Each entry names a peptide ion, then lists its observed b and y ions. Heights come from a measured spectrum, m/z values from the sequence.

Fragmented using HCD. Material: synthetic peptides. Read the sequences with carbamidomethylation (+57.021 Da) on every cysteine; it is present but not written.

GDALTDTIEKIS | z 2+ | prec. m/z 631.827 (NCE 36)
106.050 6% <y1>; 173.056 25% <b2>;
219.134 9% <y2>; 244.093 100% <b3>;
347.229 26% <y3>; 357.177 8% <b4>;
403.219 4% <y7^2+>; 458.225 8% <b5>;
476.271 19% <y4>; 573.251 4% <b6>;
589.356 5% <y5>; 674.299 5% <b7>;
690.403 9% <y6>; 787.383 3% <b8>;
805.430 10% <y7>; 906.478 15% <y8>

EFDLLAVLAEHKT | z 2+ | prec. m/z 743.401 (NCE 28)
120.066 1% <y1>; 248.160 22% <y2>;
277.118 14% <b2>; 385.219 34% <y3>;
392.145 74% <b3>; 399.229 1% <y7^2+>;
434.748 2% <y8^2+>; 491.290 5% <y9^2+>;
505.229 44% <b4>; 514.262 17% <y4>;
547.832 9% <y10^2+>; 585.299 42% <y5>;
605.346 14% <y11^2+>; 618.313 24% <b5>;
678.880 7% <y12^2+>; 683.872 6% <b12^2+>;
689.350 26% <b6>; 698.383 60% <y6>;
788.419 15% <b7>; 797.452 50% <y7>;
868.489 100% <y8>; 901.503 5% <b8>;
972.540 3% <b9>; 981.573 46% <y9>;
1094.657 10% <y10>; 1101.583 1% <b10>;
1209.684 16% <y11>; 1238.642 3% <b11>;
1356.752 1% <y12>; 1366.737 1% <b12>

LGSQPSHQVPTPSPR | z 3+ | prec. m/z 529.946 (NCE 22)
171.113 13% <b2>; 228.632 8% <y4^2+>;
258.145 4% <b3>; 327.682 47% <y6^2+>;
354.177 1% <b7^2+>; 386.203 8% <b4>;
418.206 20% <b8^2+>; 456.257 28% <y4>;
467.741 59% <b9^2+>; 509.775 1% <y9^2+>;
516.267 4% <b10^2+>; 553.291 3% <y10^2+>;
557.304 5% <y5>; 566.791 13% <b11^2+>;
601.817 77% <y11^2+>; 654.357 100% <y6>;
665.847 5% <y12^2+>; 707.347 2% <b7>;
707.360 2% <b14^2+>; 709.363 31% <y13^2+>;
737.873 64% <y14^2+>; 753.425 2% <y7>;
835.406 6% <b8>; 934.474 29% <b9>;
1132.575 1% <b11>

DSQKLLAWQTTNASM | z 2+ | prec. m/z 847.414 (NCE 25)
150.058 17% <y1>; 203.066 4% <b2>;
237.090 39% <y2>; 308.127 7% <y3>;
422.170 9% <y4>; 459.220 11% <b4>;
523.218 13% <y5>; 535.785 5% <b9^2+>;
572.304 32% <b5>; 586.309 7% <b10^2+>;
624.266 21% <y6>; 685.388 76% <b6>;
729.373 100% <b13^2+>; 752.324 36% <y7>;
756.425 65% <b7>; 772.889 9% <b14^2+>;
938.404 26% <y8>; 942.504 55% <b8>;
1009.441 9% <y9>; 1070.563 32% <b9>;
1171.611 16% <b10>; 1272.658 13% <b11>;
1457.738 7% <b13>

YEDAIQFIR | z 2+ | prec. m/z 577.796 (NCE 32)
175.119 16% <y1>; 288.203 6% <y2>;
293.113 25% <b2>; 408.140 19% <b3>;
435.271 14% <y3>; 479.177 5% <b4>;
563.330 38% <y4>; 676.414 28% <y5>;
747.451 30% <y6>; 862.478 100% <y7>;
991.521 25% <y8>

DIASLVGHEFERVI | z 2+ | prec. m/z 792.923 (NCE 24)
132.102 1% <y1>; 229.118 1% <b2>;
300.155 1% <b3>; 387.187 1% <b4>;
387.271 1% <y3>; 493.756 1% <y8^2+>;
500.271 1% <b5>; 516.314 1% <y4>;
543.291 1% <y9^2+>; 599.340 1% <b6>;
599.833 1% <y10^2+>; 643.349 2% <y11^2+>;
656.361 1% <b7>; 663.382 1% <y5>;
677.841 2% <b12^2+>; 678.867 3% <y12^2+>;
727.375 5% <b13^2+>; 735.409 2% <y13^2+>;
792.425 3% <y6>; 793.420 100% <b8>;
922.463 1% <b9>; 929.484 1% <y7>;
986.505 5% <y8>; 1069.531 1% <b10>;
1085.574 2% <y9>; 1285.690 1% <y11>;
1356.727 1% <y12>